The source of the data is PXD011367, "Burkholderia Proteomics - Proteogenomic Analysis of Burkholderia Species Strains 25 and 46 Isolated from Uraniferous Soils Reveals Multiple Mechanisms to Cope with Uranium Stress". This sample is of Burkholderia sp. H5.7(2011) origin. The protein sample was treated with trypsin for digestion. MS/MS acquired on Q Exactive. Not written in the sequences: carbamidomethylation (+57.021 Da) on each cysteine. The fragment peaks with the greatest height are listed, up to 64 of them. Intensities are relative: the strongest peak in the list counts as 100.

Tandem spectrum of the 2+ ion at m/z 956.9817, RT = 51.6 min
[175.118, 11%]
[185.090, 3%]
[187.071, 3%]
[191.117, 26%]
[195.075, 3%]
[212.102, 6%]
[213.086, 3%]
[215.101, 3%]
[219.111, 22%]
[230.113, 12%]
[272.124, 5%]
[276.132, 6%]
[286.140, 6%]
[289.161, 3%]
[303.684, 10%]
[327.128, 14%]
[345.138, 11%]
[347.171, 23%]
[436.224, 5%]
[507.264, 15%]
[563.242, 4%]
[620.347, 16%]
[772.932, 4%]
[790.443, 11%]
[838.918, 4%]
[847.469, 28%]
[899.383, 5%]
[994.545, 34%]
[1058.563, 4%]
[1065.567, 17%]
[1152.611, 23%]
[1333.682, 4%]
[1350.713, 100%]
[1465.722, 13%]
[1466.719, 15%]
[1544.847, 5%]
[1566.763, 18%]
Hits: {"AFQTDPTSAFGGIIAFNR": 0.99}
Modifications: none; Chemical formula: C87H129N23O26; Mass error: +0.5 ppm; Explained intensity: 92%; Backbone bonds with an ion: 14 of 17; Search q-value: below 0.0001; Measured neutral mass: 1911.949 Da; Stretches of unproven order: A1-F2, P6-T7, G12-I13
Peaks accounted for: {"175.118": "y1", "185.090": "int DP-CO", "191.117": "a2", "212.102": "int QT-H2O", "213.086": "int DP", "219.111": "b2", "230.113": "int QT", "276.132": "int FQ", "286.140": "int PTS", "289.161": "y2", "327.128": "int QTD-H2O", "345.138": "int QTD", "347.171": "b3", "436.224": "y3", "507.264": "y4", "563.242": "b5", "620.347": "y5", "790.443": "y7", "838.918": "y16-H2O^2+", "847.469": "y8", "994.545": "y9", "1065.567": "y10", "1152.611": "y11", "1333.682": "y13-NH3", "1350.713": "y13", "1465.722": "y14", "1466.719": "y14 M+1", "1566.763": "y15"}